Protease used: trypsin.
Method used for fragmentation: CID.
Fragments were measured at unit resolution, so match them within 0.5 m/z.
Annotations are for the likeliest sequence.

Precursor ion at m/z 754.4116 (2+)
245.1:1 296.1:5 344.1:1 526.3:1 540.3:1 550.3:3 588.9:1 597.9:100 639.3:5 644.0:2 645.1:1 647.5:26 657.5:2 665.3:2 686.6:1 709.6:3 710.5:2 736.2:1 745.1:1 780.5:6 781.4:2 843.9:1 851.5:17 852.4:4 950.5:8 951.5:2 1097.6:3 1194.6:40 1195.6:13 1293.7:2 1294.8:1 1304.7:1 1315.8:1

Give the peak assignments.
y10 2+ (597.9), y10 (1194.6), y11 2+ (647.5), y7 (851.5), y10 isotope (1195.6), y8 (950.5), y6 (780.5), b6-H2O (639.3), b3-H2O (296.1), y7 isotope (852.4), y9 (1097.6), y4 (550.3), b6 (657.5), y5 (665.3), y8 isotope (951.5), y6 isotope (781.4), b5-H2O (540.3)

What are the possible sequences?
LTVPFVADDYLVR [99%]